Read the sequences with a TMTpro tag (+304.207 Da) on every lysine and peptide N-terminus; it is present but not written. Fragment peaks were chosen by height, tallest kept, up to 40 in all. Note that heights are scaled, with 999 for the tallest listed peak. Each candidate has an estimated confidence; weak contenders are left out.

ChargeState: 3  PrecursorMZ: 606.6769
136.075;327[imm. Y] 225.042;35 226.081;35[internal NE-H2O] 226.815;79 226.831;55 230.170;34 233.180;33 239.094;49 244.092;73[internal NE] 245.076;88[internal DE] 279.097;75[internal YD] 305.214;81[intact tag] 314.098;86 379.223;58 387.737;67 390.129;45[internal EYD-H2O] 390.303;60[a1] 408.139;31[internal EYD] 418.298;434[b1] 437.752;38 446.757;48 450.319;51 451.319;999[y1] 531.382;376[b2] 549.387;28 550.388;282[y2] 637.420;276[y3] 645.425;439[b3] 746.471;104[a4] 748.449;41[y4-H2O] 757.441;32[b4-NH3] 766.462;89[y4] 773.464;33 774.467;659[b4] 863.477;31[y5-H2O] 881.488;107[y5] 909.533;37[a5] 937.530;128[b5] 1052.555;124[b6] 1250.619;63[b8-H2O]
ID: LINEYDESVK
Reliability: firm
Mods: only the fixed ones; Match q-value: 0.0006; Taxon: Bdellovibrio bacteriovorus; Measured neutral mass: 1817.009 Da

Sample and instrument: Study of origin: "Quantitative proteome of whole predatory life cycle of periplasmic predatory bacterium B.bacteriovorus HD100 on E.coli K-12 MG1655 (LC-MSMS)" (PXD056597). Sample from Bdellovibrio bacteriovorus HD100. Experimental condition: strain: HD100 and K-12 MG1655; material: cell pellet; genotype: wild type; medium: Ca/HEPES buffer. The protease used was trypsin. Which instrument? Orbitrap Fusion Lumos.